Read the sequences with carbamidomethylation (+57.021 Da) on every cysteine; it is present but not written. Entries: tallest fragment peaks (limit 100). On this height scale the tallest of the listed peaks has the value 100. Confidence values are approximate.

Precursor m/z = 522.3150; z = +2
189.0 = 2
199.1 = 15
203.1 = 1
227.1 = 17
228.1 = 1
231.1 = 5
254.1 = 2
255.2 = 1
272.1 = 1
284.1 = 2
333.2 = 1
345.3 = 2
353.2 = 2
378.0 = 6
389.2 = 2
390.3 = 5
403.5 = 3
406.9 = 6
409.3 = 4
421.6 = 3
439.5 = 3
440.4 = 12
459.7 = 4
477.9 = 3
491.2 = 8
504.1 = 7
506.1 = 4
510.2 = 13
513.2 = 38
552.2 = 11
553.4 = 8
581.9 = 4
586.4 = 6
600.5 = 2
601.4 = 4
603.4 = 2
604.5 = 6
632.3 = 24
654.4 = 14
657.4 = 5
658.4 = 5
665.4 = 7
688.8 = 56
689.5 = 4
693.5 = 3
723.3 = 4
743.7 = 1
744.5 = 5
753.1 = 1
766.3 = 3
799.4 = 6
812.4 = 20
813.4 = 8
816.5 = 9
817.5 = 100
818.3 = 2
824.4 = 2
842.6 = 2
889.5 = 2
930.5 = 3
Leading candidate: IIYTLSPTK[Label:13C(6)15N(2)], 99%
Modified residues: a heavy SILAC label on K9
Calculated monoisotopic mass: 1042.6154 Da
Matched intensity: 48%
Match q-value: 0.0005
Protein: Poly(ribitol-phosphate) beta-N-acetylglucosaminyltransferase TarS (tarS, A0A0H3JPC6)
Residues: 148-156
Organism: Staphylococcus aureus
Peaks accounted for: {"353.2": "y3", "440.4": "y4", "654.4": "y6", "817.5": "y7", "409.3": "y7 2+", "930.5": "y8", "227.1": "b2", "390.3": "b3", "491.2": "b4", "604.5": "b5", "889.5": "b8", "799.4": "y7-H2O", "586.4": "b5-H2O", "199.1": "a2", "513.2": "precursor-H2O 2+", "818.3": "y7 13C"}

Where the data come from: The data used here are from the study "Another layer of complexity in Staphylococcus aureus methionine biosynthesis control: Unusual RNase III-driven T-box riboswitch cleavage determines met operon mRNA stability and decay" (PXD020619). The sample was obtained from Staphylococcus aureus subsp. aureus str. Newman. Recorded for this sample: strain: Newman; material: cells; medium: chemically defined medium without methionine; treatment: methionine addition after methionine deprivation; dose: 10 mM methionine. The digest was prepared with trypsin. Expect fragment mass errors of up to 0.5 m/z.